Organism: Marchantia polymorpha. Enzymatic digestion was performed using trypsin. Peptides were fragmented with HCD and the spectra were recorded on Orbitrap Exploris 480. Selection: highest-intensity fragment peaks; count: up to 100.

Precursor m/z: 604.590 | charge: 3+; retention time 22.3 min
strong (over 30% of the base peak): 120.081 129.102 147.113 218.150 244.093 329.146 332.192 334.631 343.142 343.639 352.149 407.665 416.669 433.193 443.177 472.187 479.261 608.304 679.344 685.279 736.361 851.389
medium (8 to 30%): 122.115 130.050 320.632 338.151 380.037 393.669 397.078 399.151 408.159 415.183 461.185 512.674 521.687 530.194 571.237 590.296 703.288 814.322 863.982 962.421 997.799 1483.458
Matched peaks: b6-H2O++ 343.14, y8 851.39, y4 479.26, y7 736.36, b7-H2O++ 407.67, b7++ 416.67, y5 608.30, y2 218.15, y3 332.19, y1-H2O 129.10, b4-H2O 443.18, F immonium 120.08, y1 147.11, b6-H2O 685.28, b8-H2O++ 472.19, NE internal 244.09, b6-NH3++ 343.64, y6 679.34, b6++ 352.15, a4 433.19, y9-H2O 962.42, y5-H2O 590.30, b5-H2O 571.24, b7-NH3++ 408.16, b6 703.29, b4 461.19, b7-H2O 814.32, b9-NH3++ 530.19
Possible sequences:
- EGHHQNEEDGAEFNAK, 0.99
Calculated mass: 1810.7507 Da; Bond coverage: 11 of 15; Stretches of unproven order: E1-H4, Q5-N6